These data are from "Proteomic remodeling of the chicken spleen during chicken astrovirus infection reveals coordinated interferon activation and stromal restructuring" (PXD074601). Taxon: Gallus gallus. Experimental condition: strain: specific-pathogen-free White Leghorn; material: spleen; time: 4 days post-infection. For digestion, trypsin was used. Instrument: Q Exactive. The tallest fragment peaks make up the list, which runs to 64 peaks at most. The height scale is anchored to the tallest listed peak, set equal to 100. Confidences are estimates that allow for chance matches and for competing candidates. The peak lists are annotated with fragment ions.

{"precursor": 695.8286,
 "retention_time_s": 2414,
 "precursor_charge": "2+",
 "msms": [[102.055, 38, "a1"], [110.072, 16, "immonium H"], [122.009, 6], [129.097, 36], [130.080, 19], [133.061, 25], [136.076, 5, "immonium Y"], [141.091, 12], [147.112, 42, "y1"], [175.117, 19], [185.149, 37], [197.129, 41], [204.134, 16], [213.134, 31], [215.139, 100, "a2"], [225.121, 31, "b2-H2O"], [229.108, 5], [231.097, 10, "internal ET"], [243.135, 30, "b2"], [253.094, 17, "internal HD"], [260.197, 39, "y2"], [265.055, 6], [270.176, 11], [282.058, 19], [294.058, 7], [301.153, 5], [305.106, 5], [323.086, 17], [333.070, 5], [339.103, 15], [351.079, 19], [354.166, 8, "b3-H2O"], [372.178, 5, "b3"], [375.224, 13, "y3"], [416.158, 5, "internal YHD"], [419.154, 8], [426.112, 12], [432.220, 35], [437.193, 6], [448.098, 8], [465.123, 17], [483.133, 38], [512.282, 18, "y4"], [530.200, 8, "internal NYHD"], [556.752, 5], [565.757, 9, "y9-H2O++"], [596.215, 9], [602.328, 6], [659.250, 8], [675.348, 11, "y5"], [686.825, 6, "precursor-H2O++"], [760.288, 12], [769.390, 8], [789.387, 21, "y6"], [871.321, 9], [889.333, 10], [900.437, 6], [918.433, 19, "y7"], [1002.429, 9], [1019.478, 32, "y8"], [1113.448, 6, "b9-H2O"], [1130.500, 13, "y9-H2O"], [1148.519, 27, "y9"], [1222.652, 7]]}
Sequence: ELETENYHDIK, probability 0.99
Mods: none | Formula: C60H91N15O23 | Monoisotopic mass: 1389.6412 Da | Error: +1.0 ppm | Matched intensity: 48% | Bond coverage: 9 of 10 | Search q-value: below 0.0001 | Species: Gallus gallus | Order not fixed by the main ion series: E1-L2